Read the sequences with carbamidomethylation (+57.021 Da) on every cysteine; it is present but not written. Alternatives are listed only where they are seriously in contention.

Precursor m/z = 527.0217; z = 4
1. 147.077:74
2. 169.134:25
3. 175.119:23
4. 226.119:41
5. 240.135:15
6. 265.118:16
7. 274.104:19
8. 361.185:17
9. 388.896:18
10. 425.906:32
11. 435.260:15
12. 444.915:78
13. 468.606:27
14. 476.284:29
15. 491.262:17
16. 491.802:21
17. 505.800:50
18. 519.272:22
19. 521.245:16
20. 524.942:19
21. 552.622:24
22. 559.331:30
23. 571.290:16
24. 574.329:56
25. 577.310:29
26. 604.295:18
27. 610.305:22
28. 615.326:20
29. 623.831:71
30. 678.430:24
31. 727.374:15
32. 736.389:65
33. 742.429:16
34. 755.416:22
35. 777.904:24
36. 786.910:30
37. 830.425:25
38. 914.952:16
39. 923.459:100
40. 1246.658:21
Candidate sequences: {"ADQRKGVKYEAPQTTDGLAG": 0.90}
PTMs: none; Chemical formula: C89H145N27O32; Error: +1.3 ppm; From protein: Target of Myb1 membrane trafficking protein (Tom1, O88746); Protein's organism: Mus musculus; Order taken from the database: A1-V7, K8-A11, P12-Q13, T15-G17, A19-G20
Ions assigned:
1. 147.077:74 = y2+
2. 169.134:25 = ?
3. 175.119:23 = ?
4. 226.119:41 = int. PQ
5. 240.135:15 = ?
6. 265.118:16 = ?
7. 274.104:19 = int. TDG
8. 361.185:17 = ?
9. 388.896:18 = ?
10. 425.906:32 = ?
11. 435.260:15 = ?
12. 444.915:78 = ?
13. 468.606:27 = ?
14. 476.284:29 = ?
15. 491.262:17 = b13+++
16. 491.802:21 = ?
17. 505.800:50 = ?
18. 519.272:22 = ?
19. 521.245:16 = ?
20. 524.942:19 = b14+++
21. 552.622:24 = ?
22. 559.331:30 = ?
23. 571.290:16 = ?
24. 574.329:56 = ?
25. 577.310:29 = ?
26. 604.295:18 = ?
27. 610.305:22 = ?
28. 615.326:20 = ?
29. 623.831:71 = b11++
30. 678.430:24 = ?
31. 727.374:15 = ?
32. 736.389:65 = b13++
33. 742.429:16 = ?
34. 755.416:22 = b7+
35. 777.904:24 = b14-H2O++
36. 786.910:30 = b14++
37. 830.425:25 = ?
38. 914.952:16 = b17-NH3++
39. 923.459:100 = b17++
40. 1246.658:21 = b11+

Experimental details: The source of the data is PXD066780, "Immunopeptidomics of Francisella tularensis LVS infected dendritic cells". These are peptides measured without any protease digest. The spectra were recorded on Q Exactive.